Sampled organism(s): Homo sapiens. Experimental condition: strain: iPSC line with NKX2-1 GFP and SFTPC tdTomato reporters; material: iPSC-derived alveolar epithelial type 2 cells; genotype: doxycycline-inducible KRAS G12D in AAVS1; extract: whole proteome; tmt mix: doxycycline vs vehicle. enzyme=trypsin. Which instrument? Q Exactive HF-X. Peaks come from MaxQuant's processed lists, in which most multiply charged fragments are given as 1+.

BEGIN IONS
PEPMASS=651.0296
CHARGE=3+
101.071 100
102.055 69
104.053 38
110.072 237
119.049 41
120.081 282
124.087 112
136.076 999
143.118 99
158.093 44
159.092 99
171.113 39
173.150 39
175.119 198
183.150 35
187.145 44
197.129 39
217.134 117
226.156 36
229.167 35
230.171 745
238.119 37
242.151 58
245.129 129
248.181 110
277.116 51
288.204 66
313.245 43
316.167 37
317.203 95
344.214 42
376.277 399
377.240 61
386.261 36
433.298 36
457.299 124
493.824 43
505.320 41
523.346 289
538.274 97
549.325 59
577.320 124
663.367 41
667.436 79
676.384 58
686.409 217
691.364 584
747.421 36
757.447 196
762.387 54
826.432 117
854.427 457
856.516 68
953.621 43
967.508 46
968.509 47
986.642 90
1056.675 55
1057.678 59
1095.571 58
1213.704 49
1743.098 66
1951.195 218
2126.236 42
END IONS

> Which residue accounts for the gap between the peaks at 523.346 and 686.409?
Here the gap is 163.063, a match for tyrosine (Y) with its residue mass of 163.063.

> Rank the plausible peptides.
[TMT6plex]-SPYNYLQVAYFK[TMT6plex] - very high

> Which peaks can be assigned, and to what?
376.277 (y1), 523.346 (y2), 686.409 (y3), 757.447 (y4), 856.516 (y5), 317.203 (b1), 577.320 (b3), 691.364 (b4), 854.427 (b5), 967.508 (b6), 1095.571 (b7), 386.261 (a2), 663.367 (a4), 826.432 (a5), 143.118 (int VA-CO), 171.113 (int VA), 242.151 (int LQ), 101.071 (imm(Q)), 120.081 (imm(F)), 136.076 (imm(Y)), 230.171 (cleaved tag), 968.509 (b6 isotope)

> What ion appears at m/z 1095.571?
m/z 1095.571 = b7; the first 7 residues (SPYNYLQ), charge 1+.

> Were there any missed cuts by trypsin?
Missed cleavages: none.

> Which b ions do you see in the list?
b1, b3, b4, b5, b6 and b7.

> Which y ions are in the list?
y1, y2, y3, y4 and y5.